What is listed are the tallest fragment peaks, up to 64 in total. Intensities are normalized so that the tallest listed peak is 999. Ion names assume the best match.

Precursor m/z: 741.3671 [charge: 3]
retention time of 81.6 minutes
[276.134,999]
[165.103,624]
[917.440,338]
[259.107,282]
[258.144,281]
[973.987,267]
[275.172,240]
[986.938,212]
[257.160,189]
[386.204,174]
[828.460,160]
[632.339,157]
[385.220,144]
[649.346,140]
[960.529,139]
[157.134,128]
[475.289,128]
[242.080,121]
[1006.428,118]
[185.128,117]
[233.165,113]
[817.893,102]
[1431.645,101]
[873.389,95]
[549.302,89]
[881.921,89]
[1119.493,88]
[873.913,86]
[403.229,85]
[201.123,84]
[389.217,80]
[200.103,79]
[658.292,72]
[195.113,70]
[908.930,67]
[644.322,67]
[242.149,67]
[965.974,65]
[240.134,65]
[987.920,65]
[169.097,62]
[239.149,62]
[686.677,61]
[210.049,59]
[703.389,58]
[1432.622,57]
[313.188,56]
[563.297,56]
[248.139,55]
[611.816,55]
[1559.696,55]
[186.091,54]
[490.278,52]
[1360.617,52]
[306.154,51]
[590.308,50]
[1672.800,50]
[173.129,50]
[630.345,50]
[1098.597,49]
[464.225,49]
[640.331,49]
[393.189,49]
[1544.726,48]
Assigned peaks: y2 = 275.172 | y3 = 403.229 | y7 = 828.460 | y13++ = 817.893 | y14++ = 881.921 | y15++ = 917.440 | y16++ = 973.987 | b2 = 276.134 | b3 = 389.217 | y2-H2O = 257.160 | y2-NH3 = 258.144 | y3-H2O = 385.220 | y3-NH3 = 386.204 | y15-NH3++ = 908.930 | b2-NH3 = 259.107 | a2 = 248.139 | int IA-CO = 157.134 | int IA = 185.128 | int AQ = 200.103 | int QI = 242.149 | int QIA = 313.188
Best hit: FQIAQEENYRDPTNIQQK - probable, 90%
Molecular formula: C96H148N28O33 | Calculated monoisotopic mass: 2221.0764 Da | Precursor mass error: +1.4 ppm | Bonds covered: 7 of 17 | Neutral mass: 2221.079 Da

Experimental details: Organisms in this study: Caenorhabditis elegans and Homo sapiens. Cleaved with trypsin. Measured on Q Exactive HF (HCD).